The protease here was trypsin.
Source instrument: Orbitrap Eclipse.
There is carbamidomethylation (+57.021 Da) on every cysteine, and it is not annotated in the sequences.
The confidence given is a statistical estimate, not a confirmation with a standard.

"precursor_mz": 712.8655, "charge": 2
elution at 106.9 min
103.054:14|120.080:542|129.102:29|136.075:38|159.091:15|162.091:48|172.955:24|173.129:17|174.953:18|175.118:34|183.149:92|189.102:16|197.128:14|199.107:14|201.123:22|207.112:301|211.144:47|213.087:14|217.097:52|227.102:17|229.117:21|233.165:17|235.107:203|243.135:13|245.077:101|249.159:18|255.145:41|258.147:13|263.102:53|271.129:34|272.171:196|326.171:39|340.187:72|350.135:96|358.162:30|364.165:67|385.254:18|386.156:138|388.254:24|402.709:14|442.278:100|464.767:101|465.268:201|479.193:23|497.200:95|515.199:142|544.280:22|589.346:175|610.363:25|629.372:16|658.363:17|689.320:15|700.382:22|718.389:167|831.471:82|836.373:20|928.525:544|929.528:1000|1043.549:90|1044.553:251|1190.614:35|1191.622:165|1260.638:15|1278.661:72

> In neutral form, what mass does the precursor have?
M = (m/z − 1.00728) × 2 = 1423.716 Da.

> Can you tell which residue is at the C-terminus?
Arginine, R.

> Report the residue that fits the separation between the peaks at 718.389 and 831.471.
The residue mass of leucine or isoleucine (L/I) is 113.084, which matches the gap of 113.082.

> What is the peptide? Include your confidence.
FSFDPLEFGIPR
Confidence: 99%

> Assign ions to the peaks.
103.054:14 ?|120.080:542 Imm-F|129.102:29 ?|136.075:38 ?|159.091:15 ?|162.091:48 ?|172.955:24 ?|173.129:17 ?|174.953:18 ?|175.118:34 y1|183.149:92 internal-PL-CO|189.102:16 ?|197.128:14 ?|199.107:14 ?|201.123:22 ?|207.112:301 a2|211.144:47 internal-PL|213.087:14 internal-DP|217.097:52 b2-H2O|227.102:17 ?|229.117:21 ?|233.165:17 ?|235.107:203 b2|243.135:13 internal-LE|245.077:101 ?|249.159:18 ?|255.145:41 y2-NH3|258.147:13 ?|263.102:53 internal-FD|271.129:34 ?|272.171:196 y2|326.171:39 internal-DPL|340.187:72 internal-PLE|350.135:96 internal-SFD|358.162:30 ?|364.165:67 b3-H2O|385.254:18 y3|386.156:138 ?|388.254:24 ?|402.709:14 ?|442.278:100 y4|464.767:101 y8++|465.268:201 ?|479.193:23 b4-H2O|497.200:95 b4|515.199:142 ?|544.280:22 internal-PLEFG|589.346:175 y5|610.363:25 ?|629.372:16 ?|658.363:17 ?|689.320:15 b6-H2O|700.382:22 y6-H2O|718.389:167 y6|831.471:82 y7|836.373:20 b7|928.525:544 y8|929.528:1000 ?|1043.549:90 y9|1044.553:251 ?|1190.614:35 y10|1191.622:165 ?|1260.638:15 y11-NH3|1278.661:72 ?

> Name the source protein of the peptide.
anthranilate phosphoribosyltransferase (KIW84_053385, A0A9D4WSN1, Pisum sativum), residues 304 to 315.

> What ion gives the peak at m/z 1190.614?
m/z 1190.614, ion y10, the last 10 residues (FDPLEFGIPR), charge 1+.

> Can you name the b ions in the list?
b2, b4 and b7.